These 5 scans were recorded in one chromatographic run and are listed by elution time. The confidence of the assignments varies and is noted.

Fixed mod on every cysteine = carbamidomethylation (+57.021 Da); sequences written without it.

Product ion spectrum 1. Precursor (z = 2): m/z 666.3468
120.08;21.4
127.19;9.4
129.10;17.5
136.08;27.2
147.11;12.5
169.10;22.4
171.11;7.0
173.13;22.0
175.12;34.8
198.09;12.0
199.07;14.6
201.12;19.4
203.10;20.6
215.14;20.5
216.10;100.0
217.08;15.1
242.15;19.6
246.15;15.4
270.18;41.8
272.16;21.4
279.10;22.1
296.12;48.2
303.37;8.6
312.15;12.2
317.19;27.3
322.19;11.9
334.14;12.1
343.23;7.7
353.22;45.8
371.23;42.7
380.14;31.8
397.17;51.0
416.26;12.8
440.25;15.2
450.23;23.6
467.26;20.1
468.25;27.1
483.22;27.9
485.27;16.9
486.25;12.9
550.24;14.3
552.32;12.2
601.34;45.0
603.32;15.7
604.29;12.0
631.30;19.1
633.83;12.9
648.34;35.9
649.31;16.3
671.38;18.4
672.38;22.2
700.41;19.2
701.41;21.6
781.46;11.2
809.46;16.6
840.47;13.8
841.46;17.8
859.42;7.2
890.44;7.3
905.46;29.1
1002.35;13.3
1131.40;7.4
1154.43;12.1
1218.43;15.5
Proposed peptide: QVSQGMVGQVAAR via the M+1 peak
How sure: 65%
Next best: Q[Deamidated]VSQGMVGQVAAR (confidence 5%)
Peak assignments (best match):
120.08;21.4 = unknown
127.19;9.4 = unknown
129.10;17.5 = unknown
136.08;27.2 = unknown
147.11;12.5 = unknown
169.10;22.4 = unknown
171.11;7.0 = unknown
173.13;22.0 = unknown
175.12;34.8 = y1+
198.09;12.0 = unknown
199.07;14.6 = unknown
201.12;19.4 = unknown
203.10;20.6 = unknown
215.14;20.5 = unknown
216.10;100.0 = unknown
217.08;15.1 = unknown
242.15;19.6 = unknown
246.15;15.4 = y2+
270.18;41.8 = unknown
272.16;21.4 = unknown
279.10;22.1 = unknown
296.12;48.2 = unknown
303.37;8.6 = unknown
312.15;12.2 = unknown
317.19;27.3 = y3+
322.19;11.9 = unknown
334.14;12.1 = unknown
343.23;7.7 = unknown
353.22;45.8 = unknown
371.23;42.7 = unknown
380.14;31.8 = unknown
397.17;51.0 = unknown
416.26;12.8 = y4+
440.25;15.2 = unknown
450.23;23.6 = unknown
467.26;20.1 = unknown
468.25;27.1 = unknown
483.22;27.9 = b5-NH3+
485.27;16.9 = unknown
486.25;12.9 = unknown
550.24;14.3 = unknown
552.32;12.2 = unknown
601.34;45.0 = y6+
603.32;15.7 = unknown
604.29;12.0 = unknown
631.30;19.1 = unknown
633.83;12.9 = unknown
648.34;35.9 = unknown
649.31;16.3 = unknown
671.38;18.4 = unknown
672.38;22.2 = unknown
700.41;19.2 = y7+
701.41;21.6 = y7+ iso1
781.46;11.2 = unknown
809.46;16.6 = unknown
840.47;13.8 = unknown
841.46;17.8 = unknown
859.42;7.2 = unknown
890.44;7.3 = unknown
905.46;29.1 = unknown
1002.35;13.3 = unknown
1131.40;7.4 = unknown
1154.43;12.1 = unknown
1218.43;15.5 = unknown

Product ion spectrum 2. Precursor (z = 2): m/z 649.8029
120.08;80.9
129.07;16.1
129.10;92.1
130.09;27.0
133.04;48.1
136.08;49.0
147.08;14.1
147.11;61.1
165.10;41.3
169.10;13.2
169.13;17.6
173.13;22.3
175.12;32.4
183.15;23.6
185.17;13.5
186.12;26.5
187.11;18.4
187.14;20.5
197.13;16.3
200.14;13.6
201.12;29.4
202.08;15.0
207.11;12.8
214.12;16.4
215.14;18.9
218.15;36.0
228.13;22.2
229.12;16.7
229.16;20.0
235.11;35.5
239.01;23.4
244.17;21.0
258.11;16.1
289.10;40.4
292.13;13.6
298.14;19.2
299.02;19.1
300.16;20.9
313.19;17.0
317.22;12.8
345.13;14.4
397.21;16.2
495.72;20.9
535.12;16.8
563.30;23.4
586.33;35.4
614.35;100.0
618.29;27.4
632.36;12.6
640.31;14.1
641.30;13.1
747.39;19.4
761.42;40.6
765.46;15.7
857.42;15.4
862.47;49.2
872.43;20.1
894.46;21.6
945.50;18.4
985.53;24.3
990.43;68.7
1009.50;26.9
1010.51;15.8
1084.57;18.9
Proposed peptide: AGCM[Oxidation]TFPEAVAK via the M+1 peak
How sure: 99%
Next best: none in contention
Elemental formula: C55H88N14O18S2
Peak assignments:
120.08;80.9 = imm(F)
129.07;16.1 = b2+
129.10;92.1 = y1-H2O+
130.09;27.0 = y1-NH3+
133.04;48.1 = imm(C(cam))
136.08;49.0 = unknown
147.08;14.1 = unknown
147.11;61.1 = y1+
165.10;41.3 = unknown
169.10;13.2 = unknown
169.13;17.6 = unknown
173.13;22.3 = unknown
175.12;32.4 = unknown
183.15;23.6 = unknown
185.17;13.5 = unknown
186.12;26.5 = unknown
187.11;18.4 = unknown
187.14;20.5 = unknown
197.13;16.3 = unknown
200.14;13.6 = y2-H2O+
201.12;29.4 = y2-NH3+
202.08;15.0 = unknown
207.11;12.8 = unknown
214.12;16.4 = unknown
215.14;18.9 = unknown
218.15;36.0 = y2+
228.13;22.2 = unknown
229.12;16.7 = unknown
229.16;20.0 = unknown
235.11;35.5 = unknown
239.01;23.4 = unknown
244.17;21.0 = unknown
258.11;16.1 = unknown
289.10;40.4 = b3+
292.13;13.6 = unknown
298.14;19.2 = internal PEA
299.02;19.1 = unknown
300.16;20.9 = internal EAV
313.19;17.0 = unknown
317.22;12.8 = y3+
345.13;14.4 = unknown
397.21;16.2 = internal PEAV
495.72;20.9 = unknown
535.12;16.8 = unknown
563.30;23.4 = unknown
586.33;35.4 = unknown
614.35;100.0 = y6+
618.29;27.4 = unknown
632.36;12.6 = unknown
640.31;14.1 = unknown
641.30;13.1 = unknown
747.39;19.4 = unknown
761.42;40.6 = y7+
765.46;15.7 = unknown
857.42;15.4 = unknown
862.47;49.2 = y8+
872.43;20.1 = unknown
894.46;21.6 = unknown
945.50;18.4 = y9-CH4SO+
985.53;24.3 = unknown
990.43;68.7 = unknown
1009.50;26.9 = y9+
1010.51;15.8 = unknown
1084.57;18.9 = unknown

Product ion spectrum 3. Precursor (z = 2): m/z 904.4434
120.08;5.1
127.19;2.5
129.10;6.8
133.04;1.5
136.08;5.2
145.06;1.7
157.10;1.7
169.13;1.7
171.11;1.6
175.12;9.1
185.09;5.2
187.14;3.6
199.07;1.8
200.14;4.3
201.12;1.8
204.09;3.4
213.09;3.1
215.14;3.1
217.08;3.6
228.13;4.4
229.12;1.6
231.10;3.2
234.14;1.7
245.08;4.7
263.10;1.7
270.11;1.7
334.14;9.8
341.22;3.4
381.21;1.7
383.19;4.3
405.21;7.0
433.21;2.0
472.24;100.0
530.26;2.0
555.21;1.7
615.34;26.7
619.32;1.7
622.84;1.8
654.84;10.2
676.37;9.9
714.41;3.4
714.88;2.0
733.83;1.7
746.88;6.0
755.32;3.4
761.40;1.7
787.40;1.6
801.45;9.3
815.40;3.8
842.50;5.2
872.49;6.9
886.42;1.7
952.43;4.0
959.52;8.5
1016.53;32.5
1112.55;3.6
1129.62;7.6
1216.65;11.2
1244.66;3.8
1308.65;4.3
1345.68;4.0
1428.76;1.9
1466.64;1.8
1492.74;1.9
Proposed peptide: GSESTESLGSASVPLTER via the M+1 peak
How sure: 99%
Next best: none in contention
Elemental formula: C73H123N21O32
Peak assignments:
120.08;5.1 = unknown
127.19;2.5 = unknown
129.10;6.8 = unknown
133.04;1.5 = unknown
136.08;5.2 = unknown
145.06;1.7 = b2+
157.10;1.7 = unknown
169.13;1.7 = unknown
171.11;1.6 = unknown
175.12;9.1 = y1+
185.09;5.2 = unknown
187.14;3.6 = unknown
199.07;1.8 = unknown
200.14;4.3 = unknown
201.12;1.8 = unknown
204.09;3.4 = unknown
213.09;3.1 = unknown
215.14;3.1 = unknown
217.08;3.6 = unknown
228.13;4.4 = unknown
229.12;1.6 = unknown
231.10;3.2 = unknown
234.14;1.7 = unknown
245.08;4.7 = unknown
263.10;1.7 = unknown
270.11;1.7 = unknown
334.14;9.8 = unknown
341.22;3.4 = unknown
381.21;1.7 = unknown
383.19;4.3 = unknown
405.21;7.0 = y3+
433.21;2.0 = unknown
472.24;100.0 = unknown
530.26;2.0 = unknown
555.21;1.7 = unknown
615.34;26.7 = y5+
619.32;1.7 = unknown
622.84;1.8 = unknown
654.84;10.2 = unknown
676.37;9.9 = unknown
714.41;3.4 = y6+
714.88;2.0 = y14-H2O++
733.83;1.7 = unknown
746.88;6.0 = unknown
755.32;3.4 = unknown
761.40;1.7 = unknown
787.40;1.6 = unknown
801.45;9.3 = y7+
815.40;3.8 = unknown
842.50;5.2 = unknown
872.49;6.9 = y8+
886.42;1.7 = unknown
952.43;4.0 = unknown
959.52;8.5 = y9+
1016.53;32.5 = y10+
1112.55;3.6 = unknown
1129.62;7.6 = y11+
1216.65;11.2 = y12+
1244.66;3.8 = unknown
1308.65;4.3 = unknown
1345.68;4.0 = y13+
1428.76;1.9 = y14-H2O+
1466.64;1.8 = unknown
1492.74;1.9 = unknown

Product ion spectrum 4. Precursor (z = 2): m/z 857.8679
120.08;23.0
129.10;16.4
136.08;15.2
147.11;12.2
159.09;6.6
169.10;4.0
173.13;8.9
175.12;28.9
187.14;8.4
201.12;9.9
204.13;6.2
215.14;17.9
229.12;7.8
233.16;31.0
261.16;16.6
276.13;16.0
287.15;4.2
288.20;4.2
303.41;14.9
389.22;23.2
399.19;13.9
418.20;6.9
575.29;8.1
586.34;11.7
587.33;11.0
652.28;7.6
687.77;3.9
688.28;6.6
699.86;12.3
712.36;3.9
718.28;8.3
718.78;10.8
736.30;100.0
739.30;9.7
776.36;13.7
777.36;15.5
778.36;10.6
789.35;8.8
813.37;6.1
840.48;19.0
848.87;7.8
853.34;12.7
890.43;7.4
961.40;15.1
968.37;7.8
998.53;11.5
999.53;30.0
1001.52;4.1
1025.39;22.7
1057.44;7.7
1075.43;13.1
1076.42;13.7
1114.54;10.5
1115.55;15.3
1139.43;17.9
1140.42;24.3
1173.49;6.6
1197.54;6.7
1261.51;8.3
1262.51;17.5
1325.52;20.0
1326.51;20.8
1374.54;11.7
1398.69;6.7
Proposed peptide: IFQWNGDNSSM[Oxidation]NER via the M+1 peak
How sure: 85%
Next best: IFQWN[Deamidated]GDNSSM[Oxidation]NER (confidence 15%)
Elemental formula: C71H104N22O26S
Peak assignments (best match):
120.08;23.0 = imm(F)
129.10;16.4 = unknown
136.08;15.2 = unknown
147.11;12.2 = unknown
159.09;6.6 = imm(W)
169.10;4.0 = unknown
173.13;8.9 = unknown
175.12;28.9 = y1+
187.14;8.4 = unknown
201.12;9.9 = unknown
204.13;6.2 = unknown
215.14;17.9 = unknown
229.12;7.8 = unknown
233.16;31.0 = a2+
261.16;16.6 = b2+
276.13;16.0 = unknown
287.15;4.2 = unknown
288.20;4.2 = unknown
303.41;14.9 = unknown
389.22;23.2 = b3+
399.19;13.9 = unknown
418.20;6.9 = y3+
575.29;8.1 = b4+
586.34;11.7 = unknown
587.33;11.0 = unknown
652.28;7.6 = y5+
687.77;3.9 = unknown
688.28;6.6 = unknown
699.86;12.3 = unknown
712.36;3.9 = unknown
718.28;8.3 = y12-H2O++
718.78;10.8 = y12-NH3++
736.30;100.0 = unknown
739.30;9.7 = y6+
776.36;13.7 = unknown
777.36;15.5 = unknown
778.36;10.6 = unknown
789.35;8.8 = y7-CH4SO+
813.37;6.1 = unknown
840.48;19.0 = unknown
848.87;7.8 = unknown
853.34;12.7 = y7+
890.43;7.4 = unknown
961.40;15.1 = y9-CH4SO+
968.37;7.8 = y8+
998.53;11.5 = unknown
999.53;30.0 = unknown
1001.52;4.1 = unknown
1025.39;22.7 = y9+
1057.44;7.7 = unknown
1075.43;13.1 = y10-CH4SO+
1076.42;13.7 = unknown
1114.54;10.5 = unknown
1115.55;15.3 = unknown
1139.43;17.9 = y10+
1140.42;24.3 = unknown
1173.49;6.6 = unknown
1197.54;6.7 = unknown
1261.51;8.3 = y11-CH4SO+
1262.51;17.5 = y11-CH4SO+ iso1
1325.52;20.0 = y11+
1326.51;20.8 = unknown
1374.54;11.7 = unknown
1398.69;6.7 = unknown

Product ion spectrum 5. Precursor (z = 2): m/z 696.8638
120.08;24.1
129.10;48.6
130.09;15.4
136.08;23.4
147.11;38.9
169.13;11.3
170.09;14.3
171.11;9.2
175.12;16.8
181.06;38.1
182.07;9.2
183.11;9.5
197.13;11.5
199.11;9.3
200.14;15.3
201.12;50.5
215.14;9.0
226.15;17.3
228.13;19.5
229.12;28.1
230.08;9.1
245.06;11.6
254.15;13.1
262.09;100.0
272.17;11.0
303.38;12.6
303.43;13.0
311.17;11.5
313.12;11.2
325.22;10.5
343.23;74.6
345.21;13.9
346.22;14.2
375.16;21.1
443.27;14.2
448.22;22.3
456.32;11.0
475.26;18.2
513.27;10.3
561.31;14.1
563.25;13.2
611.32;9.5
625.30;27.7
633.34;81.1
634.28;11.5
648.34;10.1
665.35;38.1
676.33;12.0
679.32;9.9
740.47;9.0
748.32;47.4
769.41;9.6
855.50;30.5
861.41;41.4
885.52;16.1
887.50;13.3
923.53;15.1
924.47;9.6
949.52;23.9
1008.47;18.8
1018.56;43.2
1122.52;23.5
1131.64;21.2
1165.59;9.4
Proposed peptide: NM[Oxidation]IYN[Deamidated]GQVIPVK
How sure: 98%
Next best: none in contention
Elemental formula: C62H101N15O19S
Peak assignments:
120.08;24.1 = unknown
129.10;48.6 = y1-H2O+
130.09;15.4 = y1-NH3+
136.08;23.4 = imm(Y)
147.11;38.9 = y1+
169.13;11.3 = unknown
170.09;14.3 = unknown
171.11;9.2 = unknown
175.12;16.8 = unknown
181.06;38.1 = unknown
182.07;9.2 = unknown
183.11;9.5 = unknown
197.13;11.5 = unknown
199.11;9.3 = unknown
200.14;15.3 = unknown
201.12;50.5 = unknown
215.14;9.0 = unknown
226.15;17.3 = unknown
228.13;19.5 = unknown
229.12;28.1 = unknown
230.08;9.1 = unknown
245.06;11.6 = b2-NH3+
254.15;13.1 = unknown
262.09;100.0 = b2+
272.17;11.0 = unknown
303.38;12.6 = unknown
303.43;13.0 = unknown
311.17;11.5 = b3-CH4SO+
313.12;11.2 = unknown
325.22;10.5 = y3-H2O+
343.23;74.6 = y3+
345.21;13.9 = unknown
346.22;14.2 = unknown
375.16;21.1 = unknown
443.27;14.2 = unknown
448.22;22.3 = unknown
456.32;11.0 = y4+
475.26;18.2 = unknown
513.27;10.3 = unknown
561.31;14.1 = unknown
563.25;13.2 = unknown
611.32;9.5 = unknown
625.30;27.7 = unknown
633.34;81.1 = unknown
634.28;11.5 = unknown
648.34;10.1 = unknown
665.35;38.1 = unknown
676.33;12.0 = unknown
679.32;9.9 = unknown
740.47;9.0 = y7+
748.32;47.4 = unknown
769.41;9.6 = unknown
855.50;30.5 = y8+
861.41;41.4 = unknown
885.52;16.1 = unknown
887.50;13.3 = unknown
923.53;15.1 = unknown
924.47;9.6 = unknown
949.52;23.9 = unknown
1008.47;18.8 = unknown
1018.56;43.2 = y9+
1122.52;23.5 = unknown
1131.64;21.2 = y10+
1165.59;9.4 = unknown

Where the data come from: Enzyme used for proteolysis: trypsin. Note that fragmentation was by HCD.